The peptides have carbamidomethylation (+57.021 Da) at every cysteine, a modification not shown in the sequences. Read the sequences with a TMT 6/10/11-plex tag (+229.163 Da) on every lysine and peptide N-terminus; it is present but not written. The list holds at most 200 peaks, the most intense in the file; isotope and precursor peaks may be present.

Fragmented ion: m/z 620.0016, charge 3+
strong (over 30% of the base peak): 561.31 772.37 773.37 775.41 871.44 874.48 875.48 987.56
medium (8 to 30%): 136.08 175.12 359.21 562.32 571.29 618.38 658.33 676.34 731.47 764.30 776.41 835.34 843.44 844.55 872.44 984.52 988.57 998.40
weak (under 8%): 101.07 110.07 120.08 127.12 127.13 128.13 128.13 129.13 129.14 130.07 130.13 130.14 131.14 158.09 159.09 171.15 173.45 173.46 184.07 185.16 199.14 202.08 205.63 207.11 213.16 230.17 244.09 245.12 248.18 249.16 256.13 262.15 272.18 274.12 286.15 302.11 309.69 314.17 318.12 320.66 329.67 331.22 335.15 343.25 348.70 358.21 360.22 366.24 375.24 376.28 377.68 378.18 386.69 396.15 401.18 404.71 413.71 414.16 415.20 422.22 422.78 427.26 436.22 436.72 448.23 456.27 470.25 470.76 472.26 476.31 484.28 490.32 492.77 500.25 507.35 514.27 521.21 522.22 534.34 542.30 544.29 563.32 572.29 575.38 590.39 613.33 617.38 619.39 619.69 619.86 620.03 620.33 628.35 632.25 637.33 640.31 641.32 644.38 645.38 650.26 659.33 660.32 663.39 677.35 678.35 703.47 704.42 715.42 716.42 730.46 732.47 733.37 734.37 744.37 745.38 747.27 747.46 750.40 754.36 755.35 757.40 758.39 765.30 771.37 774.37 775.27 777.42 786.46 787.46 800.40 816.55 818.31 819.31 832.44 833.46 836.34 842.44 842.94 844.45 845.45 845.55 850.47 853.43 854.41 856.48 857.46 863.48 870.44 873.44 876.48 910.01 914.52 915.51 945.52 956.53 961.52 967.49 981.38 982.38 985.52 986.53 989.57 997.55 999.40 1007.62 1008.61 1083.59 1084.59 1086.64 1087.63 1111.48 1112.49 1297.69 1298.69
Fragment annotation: 772.37 (b5+); 874.48 (y7+); 871.44 (b6+); 775.41 (y6+); 561.31 (y4+); 875.48 (y7+ iso1); 773.37 (b5+ iso1); 987.56 (y8+); 676.34 (y5+); 872.44 (b6+ iso1); 988.57 (y8+ iso1); 571.29 (b3+); 776.41 (y6+ iso1); 843.44 (a6+); 359.21 (b1+); 658.33 (b4+); 984.52 (b7+); 562.32 (y4+ iso1); 175.12 (y1+); 677.35 (y5+ iso1); 744.37 (a5+); 640.31 (b4-H2O+); 262.15 (y2+); 985.52 (b7+ iso1); 876.48 (y7+ iso2); 185.16 (internal VI-CO); 844.45 (a6+ iso1); 159.09 (immonium W); 754.36 (b5-H2O+); 774.37 (b5+ iso2); 659.33 (b4+ iso1); 873.44 (b6+ iso2); 213.16 (internal VI); 572.29 (b3+ iso1); 171.15 (internal VV-CO); 230.17 (whole tag); 989.57 (y8+ iso2); 375.24 (y3+); 358.21 (y3-NH3+); 777.42 (y6+ iso2); 302.11 (internal DW); 1083.59 (b8+); 745.38 (a5+ iso1); 401.18 (internal VDW); 967.49 (b7-NH3+); 314.17 (internal VVD); 245.12 (y2-NH3+); 130.13 (reporter ion); 202.08 (internal SN); 127.13 (reporter ion); 129.14 (reporter ion); 854.41 (b6-NH3+); 856.48 (y7-H2O+); 184.07 (internal SN-H2O); 158.09 (y1-NH3+); 131.14 (reporter ion); 678.35 (y5+ iso2); 331.22 (a1+); 199.14 (internal VV); 1086.64 (y9+); 329.67 (y5-H2O++); 544.29 (y4-NH3+); 415.20 (internal DWL); 641.32 (b4-H2O+ iso1); 1297.69 (b10+); 129.13 (reporter ion); 130.14 (reporter ion); 360.22 (b1+ iso1); 514.27 (internal VDWL); 986.53 (b7+ iso2); 274.12 (internal DW-CO); 128.13 (reporter ion); 128.13 (reporter ion); 427.26 (internal IVVD); 500.25 (internal VVDW); 853.43 (b6-H2O+); 956.53 (a7+); 755.35 (b5-H2O+ iso1); 127.12 (reporter ion); 1087.63 (y9+ iso1); 563.32 (y4+ iso2); 757.40 (y6-H2O+); 845.45 (a6+ iso2); 414.16 (internal PDSN); 1298.69 (b10+ iso1); 456.27 (b2+); 750.40 (y13++); 758.39 (y6-NH3+); 1084.59 (b8+ iso1)
Shortlist:
1. EPDSNVIVVDWLSR [99%]
PTMs: only the fixed ones | Error: -0.3 ppm | Bond coverage: 13 of 13 | Neutral mass: 1856.983 Da
Another precursor seems to contribute: VFVEEQVYSEFVR/3 at m/z 620.66, with 476.31 (b2+); 575.38 (b3+); 637.33 (y5+); 704.42 (b4+); 800.40 (y6+); 961.52 (b6+)

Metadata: Sample organism: Homo sapiens. The study asks why semen from a short ejaculatory abstinence gives better sperm quality and IVF outcomes. Normal men gave a semen sample after 3–7 days of abstinence and a second one after 1–3 hours, and sperm proteomes and protein lysine modifications were compared between the two abstinence periods. Conditions of this sample: material: sperm from semen; clinical group: normal. Digestion protease: trypsin. Instrument = Orbitrap Fusion; fragmentation = HCD.